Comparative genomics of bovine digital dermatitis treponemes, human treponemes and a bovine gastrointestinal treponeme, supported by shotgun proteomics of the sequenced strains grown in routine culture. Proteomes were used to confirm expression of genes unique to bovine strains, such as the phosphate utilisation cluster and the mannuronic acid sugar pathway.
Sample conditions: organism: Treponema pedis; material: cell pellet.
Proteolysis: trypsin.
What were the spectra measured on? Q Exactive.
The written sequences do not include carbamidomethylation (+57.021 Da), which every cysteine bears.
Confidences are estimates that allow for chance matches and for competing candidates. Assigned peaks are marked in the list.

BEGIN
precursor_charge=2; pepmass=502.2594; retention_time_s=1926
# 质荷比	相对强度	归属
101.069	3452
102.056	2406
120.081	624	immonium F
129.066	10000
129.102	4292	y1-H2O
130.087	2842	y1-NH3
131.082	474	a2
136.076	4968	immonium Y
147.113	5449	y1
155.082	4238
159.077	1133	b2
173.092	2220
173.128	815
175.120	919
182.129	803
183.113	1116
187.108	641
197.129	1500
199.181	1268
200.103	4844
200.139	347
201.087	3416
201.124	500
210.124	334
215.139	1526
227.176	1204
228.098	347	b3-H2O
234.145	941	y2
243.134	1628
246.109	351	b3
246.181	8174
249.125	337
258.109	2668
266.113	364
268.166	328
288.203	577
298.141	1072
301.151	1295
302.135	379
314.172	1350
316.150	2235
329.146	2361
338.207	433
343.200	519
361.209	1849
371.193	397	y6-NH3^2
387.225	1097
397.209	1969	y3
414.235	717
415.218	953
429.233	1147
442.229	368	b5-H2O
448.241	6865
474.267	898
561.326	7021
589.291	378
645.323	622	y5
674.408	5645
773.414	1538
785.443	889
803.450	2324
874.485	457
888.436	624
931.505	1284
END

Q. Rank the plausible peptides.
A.
1) TGSITFYSK, 0.99
Probable second peptide in the scan: AGAEIISDVK/2 at m/z 501.78, with b2 129.066, b3 200.103, y2 246.181, b4 329.146, y3 361.209, y4 448.241, y5 561.326, y6 674.408, y7 803.450, y8 874.485, y9 931.505